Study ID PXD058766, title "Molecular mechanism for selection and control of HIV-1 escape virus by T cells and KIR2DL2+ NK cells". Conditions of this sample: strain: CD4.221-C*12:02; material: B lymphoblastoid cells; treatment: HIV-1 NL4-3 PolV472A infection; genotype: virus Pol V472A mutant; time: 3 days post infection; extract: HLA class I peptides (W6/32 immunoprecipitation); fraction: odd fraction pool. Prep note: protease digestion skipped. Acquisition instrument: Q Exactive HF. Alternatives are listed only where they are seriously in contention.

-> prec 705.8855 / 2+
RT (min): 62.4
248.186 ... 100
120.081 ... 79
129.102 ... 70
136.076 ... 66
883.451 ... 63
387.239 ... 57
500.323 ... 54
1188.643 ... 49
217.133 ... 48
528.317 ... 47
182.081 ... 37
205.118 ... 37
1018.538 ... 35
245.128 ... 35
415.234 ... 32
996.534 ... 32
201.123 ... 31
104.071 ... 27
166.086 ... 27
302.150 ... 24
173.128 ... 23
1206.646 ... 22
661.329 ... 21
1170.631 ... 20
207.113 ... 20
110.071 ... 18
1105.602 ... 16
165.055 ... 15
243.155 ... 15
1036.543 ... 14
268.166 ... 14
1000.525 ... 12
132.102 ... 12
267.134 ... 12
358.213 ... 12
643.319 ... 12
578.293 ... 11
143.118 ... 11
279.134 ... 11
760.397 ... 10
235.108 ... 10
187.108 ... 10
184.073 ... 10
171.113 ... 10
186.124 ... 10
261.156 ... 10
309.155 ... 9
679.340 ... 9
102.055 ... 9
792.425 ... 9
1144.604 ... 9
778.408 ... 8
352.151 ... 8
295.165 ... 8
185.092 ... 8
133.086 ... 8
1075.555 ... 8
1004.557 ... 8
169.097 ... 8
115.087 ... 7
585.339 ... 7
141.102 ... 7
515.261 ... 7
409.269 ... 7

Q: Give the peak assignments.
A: Imm-F 120.08 | a2 143.12 | b2 171.11 | y2-H2O 187.11 | y2 205.12 | b3 268.17 | int GPF 302.15 | int PFL 358.21 | a4 387.24 | b4 415.23 | a5 500.32 | b5 528.32 | b6 585.34 | y9 883.45 | y10 996.53 | b10 1004.56 | b11 1105.60 | b12-H2O 1188.64 | b12 1206.65

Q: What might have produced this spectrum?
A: LGPFLGKSFGTTVS
Estimated probability: 0.99

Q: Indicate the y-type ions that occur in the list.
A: y2, y9 and y10.

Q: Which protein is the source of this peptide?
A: Fumarylacetoacetase (FAH, P16930, Homo sapiens), residues 247 to 260.

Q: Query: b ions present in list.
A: b2, b3, b4, b5, b6, b10, b11 and b12.

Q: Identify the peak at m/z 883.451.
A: Ion y9 is the peak at m/z 883.451: the last 9 residues (GKSFGTTVS), charge 1+.